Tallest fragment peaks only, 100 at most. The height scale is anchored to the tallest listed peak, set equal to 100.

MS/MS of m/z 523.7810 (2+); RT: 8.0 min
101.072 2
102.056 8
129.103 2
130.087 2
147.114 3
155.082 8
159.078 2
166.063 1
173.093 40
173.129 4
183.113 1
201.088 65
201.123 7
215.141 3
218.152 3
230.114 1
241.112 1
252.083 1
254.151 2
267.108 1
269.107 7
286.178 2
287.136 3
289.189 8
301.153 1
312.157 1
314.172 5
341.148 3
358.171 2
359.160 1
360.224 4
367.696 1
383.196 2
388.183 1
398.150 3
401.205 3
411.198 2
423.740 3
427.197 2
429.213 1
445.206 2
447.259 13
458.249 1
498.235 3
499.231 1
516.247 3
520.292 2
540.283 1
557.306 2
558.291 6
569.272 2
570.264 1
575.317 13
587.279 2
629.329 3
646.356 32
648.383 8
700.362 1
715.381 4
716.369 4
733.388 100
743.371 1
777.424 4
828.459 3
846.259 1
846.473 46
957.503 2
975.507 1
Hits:
#1 AEISAQSAAAK (99%)
Molecular formula: C43H75N13O17 | Theoretical neutral mass: 1045.5404 Da | Mass error: +6.7 ppm | Bond coverage: 10 of 10 | Protein match: ATP synthase subunit b (atpF, A0A4P6HQP9) | Location: 108-118 | Neutral mass: 1045.547 Da | Stretches of unproven order: none
Annotation:
147.114	y1 +K
218.152	y2 +A
289.189	y3 +A
360.224	y4 +A
447.259	y5 +S
575.317	y6 +Q
646.356	y7 +A
733.388	y8 +S
846.473	y9 +I
423.740	y9^2
975.507	y10 +E
201.088	b2 +AE
314.172	b3 +I
401.205	b4 +S
129.103	y1-H2O
130.087	y1-NH3
201.123	y2-NH3
557.306	y6-H2O
558.291	y6-NH3
629.329	y7-NH3
715.381	y8-H2O
828.459	y9-H2O
957.503	y10-H2O
383.196	b4-H2O
173.093	a2
286.178	a3
159.078	internal-SA
230.114	internal-SAA
287.136	internal-SAQ
301.153	internal-SAAA
101.072	Imm-Q
102.056	Imm-E

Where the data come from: Recorded for this sample: material: cells; genotype: wild type; treatment: electron donor: ethanol; dose: 20 mM; medium: sulfate basal medium with cobalt and vitamin B12; time: mid-exponential phase. Protein digestion was performed with trypsin. Fragmentation: HCD; instrument: Orbitrap Exploris 480.